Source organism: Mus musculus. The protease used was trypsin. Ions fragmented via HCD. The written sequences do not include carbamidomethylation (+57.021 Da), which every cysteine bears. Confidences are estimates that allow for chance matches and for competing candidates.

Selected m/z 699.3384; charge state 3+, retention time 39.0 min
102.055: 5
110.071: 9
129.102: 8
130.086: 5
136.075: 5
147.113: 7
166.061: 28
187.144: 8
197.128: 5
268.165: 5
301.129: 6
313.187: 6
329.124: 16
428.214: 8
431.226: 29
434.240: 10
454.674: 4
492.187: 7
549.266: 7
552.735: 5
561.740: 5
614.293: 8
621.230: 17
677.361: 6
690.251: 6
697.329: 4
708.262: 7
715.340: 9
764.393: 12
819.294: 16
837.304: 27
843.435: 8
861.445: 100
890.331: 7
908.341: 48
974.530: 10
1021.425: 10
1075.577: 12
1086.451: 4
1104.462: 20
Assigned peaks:
y1	147.113
y3	434.240
y4	549.266
y5	677.361
y6	764.393
y7	861.445
y7^2	431.226
y8	974.530
y9	1075.577
b1	166.061
b2	329.124
b3	492.187
b4	621.230
b5	708.262
b6	837.304
b7	908.341
b7^2	454.674
b8	1021.425
b9^2	561.740
y1-18	129.102
y1-17	130.086
y7-18	843.435
b5-18	690.251
b6-18	819.294
b7-18	890.331
b9-18	1104.462
b9-18^2	552.735
a2	301.129
internal PSK	313.187
internal PSKD	428.214
internal PSKDW	614.293
internal PSKDWT	715.340
Imm-E	102.055
Imm-H	110.071
Imm-Y	136.075
First choice: [Formyl]-HYYESEALTIPSKDWTK, probability 0.85
Mods: formylation on the N-terminus
Formula: C96H138N22O31
Calculated monoisotopic mass: 2094.9898 Da
Mass error: +1.7 ppm
Matched intensity: 95%
Bond coverage: 15 of 16
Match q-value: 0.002
Neutral mass: 2094.993 Da
Order not fixed by the main ion series: W15-T16